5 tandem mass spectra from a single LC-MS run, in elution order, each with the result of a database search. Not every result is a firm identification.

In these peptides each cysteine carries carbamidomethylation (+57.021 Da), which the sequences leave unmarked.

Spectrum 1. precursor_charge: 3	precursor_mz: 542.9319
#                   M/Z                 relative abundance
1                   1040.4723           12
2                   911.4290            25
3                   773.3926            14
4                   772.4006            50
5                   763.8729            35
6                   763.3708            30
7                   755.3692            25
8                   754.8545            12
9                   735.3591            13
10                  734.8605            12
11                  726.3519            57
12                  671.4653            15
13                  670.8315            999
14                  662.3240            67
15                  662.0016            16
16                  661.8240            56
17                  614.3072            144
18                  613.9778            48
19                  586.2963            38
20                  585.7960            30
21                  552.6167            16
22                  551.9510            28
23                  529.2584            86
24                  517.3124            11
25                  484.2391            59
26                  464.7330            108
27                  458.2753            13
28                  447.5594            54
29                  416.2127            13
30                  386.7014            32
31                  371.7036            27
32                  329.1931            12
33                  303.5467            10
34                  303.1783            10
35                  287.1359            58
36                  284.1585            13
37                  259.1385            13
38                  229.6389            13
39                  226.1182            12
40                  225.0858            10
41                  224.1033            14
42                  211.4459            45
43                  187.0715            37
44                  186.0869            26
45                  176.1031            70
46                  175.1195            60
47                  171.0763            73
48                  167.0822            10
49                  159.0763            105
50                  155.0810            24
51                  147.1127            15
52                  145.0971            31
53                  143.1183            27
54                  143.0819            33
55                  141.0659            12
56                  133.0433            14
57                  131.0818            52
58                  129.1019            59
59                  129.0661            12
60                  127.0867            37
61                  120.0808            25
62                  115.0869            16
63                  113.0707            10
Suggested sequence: TGQP[Oxidation]GLEGERGPP[Oxidation]GSR
Confidence in the match: 0.70
Not ruled out: anything else (confidence 0.30)
Measured neutral mass: 1625.774 Da
Matched peaks: 127.0867 internal GP-28 | 131.0818 a2 | 141.0659 b2-18 | 143.0819 internal P[Oxidation]G-28 | 155.0810 internal GP | 159.0763 b2 | 171.0763 internal P[Oxidation]G | 175.1195 y1 | 186.0869 internal GQ | 187.0715 internal EG | 259.1385 a3 | 284.1585 internal P[Oxidation]GL | 287.1359 b3 | 371.7036 y7(2+) | 447.5594 y13(3+) | 464.7330 y9(2+) | 529.2584 y10(2+) | 585.7960 y11(2+) | 586.2963 y6 | 614.3072 y12(2+) | 661.8240 y13-18(2+) | 662.3240 y13-17(2+) | 670.8315 y13(2+) | 726.3519 y14-17(2+) | 734.8605 y14(2+) | 735.3591 y14(2+) isotope | 754.8545 y15-17(2+) | 763.3708 y15(2+) | 763.8729 y15(2+) isotope | 911.4290 y9-17 | 1040.4723 y10-17

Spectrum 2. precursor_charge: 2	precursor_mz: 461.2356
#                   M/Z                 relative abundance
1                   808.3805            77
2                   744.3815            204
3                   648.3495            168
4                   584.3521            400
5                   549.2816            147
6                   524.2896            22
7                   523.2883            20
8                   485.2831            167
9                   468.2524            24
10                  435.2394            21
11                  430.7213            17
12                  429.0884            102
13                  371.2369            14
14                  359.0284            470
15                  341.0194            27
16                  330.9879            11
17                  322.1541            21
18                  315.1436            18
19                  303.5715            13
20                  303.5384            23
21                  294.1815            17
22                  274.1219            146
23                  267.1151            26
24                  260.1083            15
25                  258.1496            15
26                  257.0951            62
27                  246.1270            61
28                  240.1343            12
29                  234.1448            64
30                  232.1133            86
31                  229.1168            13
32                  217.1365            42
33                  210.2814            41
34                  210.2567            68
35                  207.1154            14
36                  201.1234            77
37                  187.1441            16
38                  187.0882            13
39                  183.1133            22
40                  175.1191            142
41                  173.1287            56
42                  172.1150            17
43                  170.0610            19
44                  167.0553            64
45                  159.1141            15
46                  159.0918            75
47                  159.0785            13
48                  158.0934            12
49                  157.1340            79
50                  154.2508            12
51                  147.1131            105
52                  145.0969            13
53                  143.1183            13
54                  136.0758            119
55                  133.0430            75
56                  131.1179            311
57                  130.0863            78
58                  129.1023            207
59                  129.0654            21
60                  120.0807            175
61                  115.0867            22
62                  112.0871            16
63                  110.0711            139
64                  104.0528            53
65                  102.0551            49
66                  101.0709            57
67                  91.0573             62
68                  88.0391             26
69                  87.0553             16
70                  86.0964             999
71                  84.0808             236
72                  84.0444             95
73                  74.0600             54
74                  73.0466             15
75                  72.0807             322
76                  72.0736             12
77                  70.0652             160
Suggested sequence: LCVNLM[Oxidation]R
Confidence in the match: 0.95
Error: -0.6 ppm
Intensity explained: 45%
Source protein: Complement C1q subcomponent subunit B (C1QB, P02746)
Residues: 180-186
Protein's organism: Homo sapiens
Measured neutral mass: 920.457 Da
Matched peaks: 72.0807 immonium V | 86.0964 immonium L/I | 87.0553 immonium N | 104.0528 immonium M | 112.0871 immonium R-17 | 133.0430 immonium C(cam) | 158.0934 y1-17 | 175.1191 y1 | 246.1270 a2 | 274.1219 b2 | 322.1541 y2 | 435.2394 y3 | 485.2831 y4-64 | 549.2816 y4 | 584.3521 y5-64 | 648.3495 y5 | 744.3815 y6-64 | 808.3805 y6

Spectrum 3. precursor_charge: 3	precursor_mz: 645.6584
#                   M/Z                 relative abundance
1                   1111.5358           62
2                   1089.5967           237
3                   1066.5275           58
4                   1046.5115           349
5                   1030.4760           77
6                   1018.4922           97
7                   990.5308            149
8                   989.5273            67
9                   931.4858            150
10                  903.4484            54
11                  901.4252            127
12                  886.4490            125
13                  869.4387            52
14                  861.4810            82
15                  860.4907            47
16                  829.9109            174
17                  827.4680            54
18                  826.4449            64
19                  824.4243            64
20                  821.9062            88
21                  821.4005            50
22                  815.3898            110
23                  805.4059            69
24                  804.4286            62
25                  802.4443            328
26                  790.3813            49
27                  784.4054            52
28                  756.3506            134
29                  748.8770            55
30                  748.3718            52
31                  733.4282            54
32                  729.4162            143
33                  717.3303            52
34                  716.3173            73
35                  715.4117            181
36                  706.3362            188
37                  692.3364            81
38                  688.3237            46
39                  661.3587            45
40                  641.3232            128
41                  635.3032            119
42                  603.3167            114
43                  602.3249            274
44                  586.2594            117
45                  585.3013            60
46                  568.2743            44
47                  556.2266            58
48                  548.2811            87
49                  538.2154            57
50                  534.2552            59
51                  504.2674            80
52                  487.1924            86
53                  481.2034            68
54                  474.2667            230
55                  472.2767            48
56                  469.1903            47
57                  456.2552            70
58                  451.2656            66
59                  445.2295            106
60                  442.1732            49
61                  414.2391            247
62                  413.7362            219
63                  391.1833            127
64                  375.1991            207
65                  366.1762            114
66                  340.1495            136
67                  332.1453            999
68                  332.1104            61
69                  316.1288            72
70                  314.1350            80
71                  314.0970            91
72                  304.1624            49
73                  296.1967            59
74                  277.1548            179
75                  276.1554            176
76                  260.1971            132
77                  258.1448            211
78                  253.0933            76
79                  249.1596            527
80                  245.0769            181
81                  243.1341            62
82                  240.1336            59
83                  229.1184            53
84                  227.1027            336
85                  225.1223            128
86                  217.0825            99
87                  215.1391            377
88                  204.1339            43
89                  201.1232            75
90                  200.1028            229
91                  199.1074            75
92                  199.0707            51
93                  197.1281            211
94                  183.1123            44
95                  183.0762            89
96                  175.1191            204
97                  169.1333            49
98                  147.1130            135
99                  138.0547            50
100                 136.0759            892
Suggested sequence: YLYLRN[Deamidated]NQIDHIDEK
Confidence in the match: 0.90
Error: -0.0 ppm
Intensity explained: 28%
Source protein: Lumican (LUM, P51884)
Residues: 70-84
Protein's organism: Homo sapiens
Measured neutral mass: 1933.953 Da
Matched peaks: 136.0759 immonium Y | 147.1130 y1 | 249.1596 a2 | 258.1448 y2-18 | 276.1554 y2 | 277.1548 b2 | 366.1762 internal IDH | 391.1833 y3 | 481.2034 internal DHID | 504.2674 y4 | 548.2811 internal YLRN[Deamidated] | 641.3232 y5 | 748.3718 y12(2+) | 748.8770 y12(2+) isotope | 756.3506 y6 | 821.4005 b13-18(2+) | 821.9062 b13-17(2+) | 824.4243 b6 | 829.9109 y13(2+) | 869.4387 y7 | 886.4490 y14(2+) | 1066.5275 b8 | 1111.5358 y9

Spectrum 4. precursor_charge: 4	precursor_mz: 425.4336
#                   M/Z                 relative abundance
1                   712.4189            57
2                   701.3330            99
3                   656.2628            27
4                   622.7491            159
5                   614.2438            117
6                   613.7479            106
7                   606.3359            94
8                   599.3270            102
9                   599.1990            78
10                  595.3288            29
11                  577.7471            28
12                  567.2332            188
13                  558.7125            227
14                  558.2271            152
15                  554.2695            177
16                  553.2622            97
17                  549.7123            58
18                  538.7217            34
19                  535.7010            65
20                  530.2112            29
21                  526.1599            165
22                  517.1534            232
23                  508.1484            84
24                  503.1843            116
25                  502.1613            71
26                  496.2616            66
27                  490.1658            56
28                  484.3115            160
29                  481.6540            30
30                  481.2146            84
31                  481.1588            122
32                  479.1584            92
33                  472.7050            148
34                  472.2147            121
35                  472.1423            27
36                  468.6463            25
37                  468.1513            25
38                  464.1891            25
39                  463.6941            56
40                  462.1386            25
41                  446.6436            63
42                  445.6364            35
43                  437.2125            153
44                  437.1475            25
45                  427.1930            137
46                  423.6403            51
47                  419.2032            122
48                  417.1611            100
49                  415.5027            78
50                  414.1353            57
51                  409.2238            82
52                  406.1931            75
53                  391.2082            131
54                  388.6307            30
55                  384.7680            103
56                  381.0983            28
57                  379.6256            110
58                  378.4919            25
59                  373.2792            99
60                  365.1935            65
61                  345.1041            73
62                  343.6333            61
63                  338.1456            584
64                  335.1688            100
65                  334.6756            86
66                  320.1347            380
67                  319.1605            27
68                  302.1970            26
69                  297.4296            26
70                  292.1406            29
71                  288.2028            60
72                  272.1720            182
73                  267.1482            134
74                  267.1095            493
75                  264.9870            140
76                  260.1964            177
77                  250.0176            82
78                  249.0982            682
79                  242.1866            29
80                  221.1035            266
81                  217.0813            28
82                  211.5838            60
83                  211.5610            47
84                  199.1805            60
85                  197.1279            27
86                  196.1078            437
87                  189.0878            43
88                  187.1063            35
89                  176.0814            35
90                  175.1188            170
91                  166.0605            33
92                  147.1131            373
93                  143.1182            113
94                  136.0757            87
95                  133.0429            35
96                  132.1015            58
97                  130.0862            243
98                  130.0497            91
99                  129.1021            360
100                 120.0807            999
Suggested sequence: EHAVEGDCDFQLLK and a calcium ion in place of two protons (+37.947 Da), position not fixed by the fragments
Confidence in the match: 0.90
Source protein: Alpha-2-HS-glycoprotein (AHSG, P02765)
Residues: 107-120
Protein's organism: Homo sapiens
Measured neutral mass: 1697.705 Da
Matched peaks: 120.0807 immonium F | 129.1021 y1-18 | 130.0862 y1-17 | 133.0429 immonium C(cam) | 147.1131 y1 | 242.1866 y2-18 | 249.0982 b2-18 | 260.1964 y2 | 267.1095 b2 | 320.1347 b3-18 | 338.1456 b3 | 373.2792 y3 | 419.2032 b4-18 | 437.2125 b4 | 472.7050 y7-17(2+) | 481.2146 y7(2+) | 484.3115 y4-17 | 517.1534 b9-18(2+) | 526.1599 b9(2+) | 530.2112 y8-17(2+) | 538.7217 y8(2+) | 558.2271 y9-18(2+) | 558.7125 y9-17(2+) | 567.2332 y9(2+) | 622.7491 y10-18(2+)

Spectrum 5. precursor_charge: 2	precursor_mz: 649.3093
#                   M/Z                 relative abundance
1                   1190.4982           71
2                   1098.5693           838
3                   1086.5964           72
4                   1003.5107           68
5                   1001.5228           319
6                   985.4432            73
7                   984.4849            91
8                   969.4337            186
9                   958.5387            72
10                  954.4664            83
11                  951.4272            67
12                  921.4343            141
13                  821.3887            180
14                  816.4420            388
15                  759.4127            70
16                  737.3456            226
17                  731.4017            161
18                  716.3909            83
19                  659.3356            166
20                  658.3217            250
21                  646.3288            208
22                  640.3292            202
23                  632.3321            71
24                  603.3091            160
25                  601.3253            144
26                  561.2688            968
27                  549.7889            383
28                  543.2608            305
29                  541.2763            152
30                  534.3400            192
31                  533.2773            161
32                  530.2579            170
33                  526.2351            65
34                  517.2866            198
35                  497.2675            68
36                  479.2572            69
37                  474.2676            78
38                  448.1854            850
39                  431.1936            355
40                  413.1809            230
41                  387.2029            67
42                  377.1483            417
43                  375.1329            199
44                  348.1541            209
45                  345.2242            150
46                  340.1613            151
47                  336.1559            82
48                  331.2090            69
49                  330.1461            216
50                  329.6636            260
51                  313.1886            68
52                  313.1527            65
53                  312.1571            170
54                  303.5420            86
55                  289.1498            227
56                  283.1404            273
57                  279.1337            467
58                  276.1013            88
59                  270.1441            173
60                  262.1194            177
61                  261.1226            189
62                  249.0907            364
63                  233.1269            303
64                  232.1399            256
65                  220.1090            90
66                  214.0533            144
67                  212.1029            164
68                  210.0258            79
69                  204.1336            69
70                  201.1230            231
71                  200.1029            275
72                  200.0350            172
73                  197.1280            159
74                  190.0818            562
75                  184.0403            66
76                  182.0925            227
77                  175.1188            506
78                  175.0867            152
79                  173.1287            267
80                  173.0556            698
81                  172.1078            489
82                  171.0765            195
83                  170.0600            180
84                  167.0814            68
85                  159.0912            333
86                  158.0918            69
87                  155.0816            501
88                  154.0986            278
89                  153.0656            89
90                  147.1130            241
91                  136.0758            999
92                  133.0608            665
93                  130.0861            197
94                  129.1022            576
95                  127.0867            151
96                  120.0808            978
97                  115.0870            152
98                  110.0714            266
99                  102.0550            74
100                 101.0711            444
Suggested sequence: TM[Oxidation]QALPYSTVGN
Confidence in the match: 0.99
Error: +1.6 ppm
Intensity explained: 33%
Source protein: Complement C3 (C3, P01024)
Residues: 440-451
Protein's organism: Homo sapiens
Measured neutral mass: 1296.604 Da
Matched peaks: 101.0711 immonium Q | 133.0608 y1 | 136.0758 immonium Y | 173.0556 y2-17 | 190.0818 y2 | 249.0907 b2 | 289.1498 y3 | 313.1527 b3-64 | 313.1886 internal QAL | 330.1461 internal PYS-18 | 348.1541 internal PYS | 377.1483 b3 | 448.1854 b4 | 497.2675 b5-64 | 533.2773 a5 | 543.2608 b5-18 | 561.2688 b5 | 658.3217 b6 | 737.3456 y7 | 821.3887 b7

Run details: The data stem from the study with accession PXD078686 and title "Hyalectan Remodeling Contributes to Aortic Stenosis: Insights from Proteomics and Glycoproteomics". The biological source of the sample is Homo sapiens. Human aortic valve leaflets from heart transplant donors (controls) and from patients with calcific aortic valve disease, the latter split into noncalcified and calcified regions, were profiled by extracellular matrix proteomics to study hyalectan remodelling. This dataset holds the guanidine hydrochloride (core matrisome) extracts. Experimental condition: material: aortic valve leaflet; extract: 4 M guanidine hydrochloride extract (core matrisome), deglycosylated. The protease here was trypsin. The instrument was Q Exactive HF, and the fragmentation method was HCD.